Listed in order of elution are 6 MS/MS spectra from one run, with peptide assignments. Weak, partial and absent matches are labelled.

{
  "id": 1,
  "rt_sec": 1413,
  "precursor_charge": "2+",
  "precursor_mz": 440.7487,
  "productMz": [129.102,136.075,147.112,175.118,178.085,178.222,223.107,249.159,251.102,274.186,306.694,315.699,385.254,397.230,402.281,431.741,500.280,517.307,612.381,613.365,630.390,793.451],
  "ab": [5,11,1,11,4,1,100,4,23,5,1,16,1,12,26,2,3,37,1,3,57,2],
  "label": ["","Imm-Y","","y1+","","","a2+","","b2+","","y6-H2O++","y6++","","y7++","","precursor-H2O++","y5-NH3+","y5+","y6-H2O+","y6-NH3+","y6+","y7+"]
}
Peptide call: SYLSAIAR
Chance of being right: 0.80
Next best: none

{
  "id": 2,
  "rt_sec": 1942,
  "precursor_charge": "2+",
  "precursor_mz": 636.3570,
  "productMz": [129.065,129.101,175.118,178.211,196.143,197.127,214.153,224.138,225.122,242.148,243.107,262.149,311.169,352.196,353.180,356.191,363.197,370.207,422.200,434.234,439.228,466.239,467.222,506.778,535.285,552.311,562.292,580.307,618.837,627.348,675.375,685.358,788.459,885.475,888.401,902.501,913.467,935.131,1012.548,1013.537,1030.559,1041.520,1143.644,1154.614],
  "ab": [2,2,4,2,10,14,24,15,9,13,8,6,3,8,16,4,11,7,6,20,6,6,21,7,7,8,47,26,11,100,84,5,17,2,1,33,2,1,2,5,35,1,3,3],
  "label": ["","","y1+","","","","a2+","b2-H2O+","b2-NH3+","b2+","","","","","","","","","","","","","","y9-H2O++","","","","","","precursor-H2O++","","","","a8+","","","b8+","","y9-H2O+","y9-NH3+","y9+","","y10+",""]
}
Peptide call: QIRDGLTEALR
Chance of being right: 0.45
Next best: none

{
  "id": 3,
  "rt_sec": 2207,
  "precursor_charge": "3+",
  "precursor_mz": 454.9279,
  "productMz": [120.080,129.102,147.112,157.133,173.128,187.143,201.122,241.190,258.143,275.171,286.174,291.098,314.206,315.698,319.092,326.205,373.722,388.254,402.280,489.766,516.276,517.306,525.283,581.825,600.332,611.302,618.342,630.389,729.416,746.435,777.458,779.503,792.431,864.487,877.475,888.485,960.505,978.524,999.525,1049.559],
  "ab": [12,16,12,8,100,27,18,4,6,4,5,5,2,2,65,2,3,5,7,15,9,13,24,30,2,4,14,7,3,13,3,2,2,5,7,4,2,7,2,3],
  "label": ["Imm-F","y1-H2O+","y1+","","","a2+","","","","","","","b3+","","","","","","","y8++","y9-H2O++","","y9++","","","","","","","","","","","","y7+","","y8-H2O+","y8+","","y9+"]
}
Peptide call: LTVATDRQAIFK
Chance of being right: 0.65
Next best: none

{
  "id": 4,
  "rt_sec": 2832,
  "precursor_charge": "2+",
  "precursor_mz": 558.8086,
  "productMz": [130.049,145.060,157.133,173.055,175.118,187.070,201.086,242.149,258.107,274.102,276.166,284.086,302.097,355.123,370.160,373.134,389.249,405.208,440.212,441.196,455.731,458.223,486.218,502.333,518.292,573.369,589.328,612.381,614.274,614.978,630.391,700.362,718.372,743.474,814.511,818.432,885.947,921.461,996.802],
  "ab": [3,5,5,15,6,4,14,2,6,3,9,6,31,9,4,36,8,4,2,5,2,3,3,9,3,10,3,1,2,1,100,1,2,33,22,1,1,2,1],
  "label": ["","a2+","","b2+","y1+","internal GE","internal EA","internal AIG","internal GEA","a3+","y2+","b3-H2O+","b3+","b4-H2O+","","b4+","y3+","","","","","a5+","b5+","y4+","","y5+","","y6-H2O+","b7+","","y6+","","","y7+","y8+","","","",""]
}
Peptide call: DGEAIGALLTR at M+1
Chance of being right: 0.90
Next best: none
Bond coverage: 9 of 10
Likely interfering peptide: M(+15.99)IFKVGDTVVYPHHGAALIEAIETR [z=5] - 405.208: y3+; 518.292: y4+; 589.328: y5+; 718.372: y6+

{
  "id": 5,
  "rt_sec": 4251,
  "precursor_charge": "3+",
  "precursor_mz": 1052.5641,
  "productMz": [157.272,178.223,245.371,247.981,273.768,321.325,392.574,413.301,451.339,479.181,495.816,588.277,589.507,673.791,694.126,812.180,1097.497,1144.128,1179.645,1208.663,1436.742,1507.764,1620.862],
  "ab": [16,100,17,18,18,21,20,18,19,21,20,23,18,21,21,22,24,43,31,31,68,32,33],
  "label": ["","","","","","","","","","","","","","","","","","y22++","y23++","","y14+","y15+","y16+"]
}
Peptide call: GNLNNDLGAPLTLLEIAPEHSAAVIELGASR
Chance of being right: 0.60
Next best: none

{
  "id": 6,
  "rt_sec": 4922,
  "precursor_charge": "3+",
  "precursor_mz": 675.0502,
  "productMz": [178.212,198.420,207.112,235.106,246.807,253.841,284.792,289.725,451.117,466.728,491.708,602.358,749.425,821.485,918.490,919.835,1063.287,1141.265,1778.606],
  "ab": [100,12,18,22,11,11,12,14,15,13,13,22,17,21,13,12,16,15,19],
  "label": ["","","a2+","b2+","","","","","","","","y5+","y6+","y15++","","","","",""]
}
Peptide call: AYFPIDKVLGGLFSIVQR
Chance of being right: 0.60
Next best: none

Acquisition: Proteolytic enzyme: trypsin. How were the spectra acquired? On Orbitrap Fusion Lumos, using HCD.